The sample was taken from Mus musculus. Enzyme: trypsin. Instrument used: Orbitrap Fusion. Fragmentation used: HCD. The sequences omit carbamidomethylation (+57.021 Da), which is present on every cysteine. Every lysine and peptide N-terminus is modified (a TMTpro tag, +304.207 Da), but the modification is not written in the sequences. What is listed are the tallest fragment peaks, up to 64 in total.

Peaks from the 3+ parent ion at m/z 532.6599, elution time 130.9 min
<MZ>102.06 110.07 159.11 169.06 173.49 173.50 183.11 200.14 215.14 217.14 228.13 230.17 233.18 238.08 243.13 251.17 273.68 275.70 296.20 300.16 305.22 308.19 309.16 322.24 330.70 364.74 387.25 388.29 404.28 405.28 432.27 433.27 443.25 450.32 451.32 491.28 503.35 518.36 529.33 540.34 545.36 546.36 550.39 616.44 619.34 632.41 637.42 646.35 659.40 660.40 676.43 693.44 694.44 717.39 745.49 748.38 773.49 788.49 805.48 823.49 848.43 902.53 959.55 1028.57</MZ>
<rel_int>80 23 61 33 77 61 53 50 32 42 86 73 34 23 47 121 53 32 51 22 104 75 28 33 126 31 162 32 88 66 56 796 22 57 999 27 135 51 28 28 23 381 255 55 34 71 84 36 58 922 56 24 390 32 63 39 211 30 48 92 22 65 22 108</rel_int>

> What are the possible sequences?
#1 QINLEGSVK, 0.99

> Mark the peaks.
- y1, 451.32
- y2, 550.39
- y2 2+, 275.70
- y3, 637.42
- y4, 694.44
- y5, 823.49
- b1, 433.27
- b2, 546.36
- b3, 660.40
- b4, 773.49
- b5, 902.53
- b6, 959.55
- y4-H2O, 676.43
- y5-H2O, 805.48
- b2-NH3, 529.33
- b7-H2O, 1028.57
- a1, 405.28
- a2, 518.36
- a3, 632.41
- a4, 745.49
- internal IN-CO, 200.14
- internal LE-CO, 215.14
- internal IN, 228.13
- internal LE, 243.13
- internal LEG, 300.16
- immonium E, 102.06
- whole tag, 305.22

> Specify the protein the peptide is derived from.
Caveolae-associated protein 2 (Cavin2, Q63918), residues 83 to 91.

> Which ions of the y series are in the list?
y1, y2, y3, y4 and y5.

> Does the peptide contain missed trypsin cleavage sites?
There are none.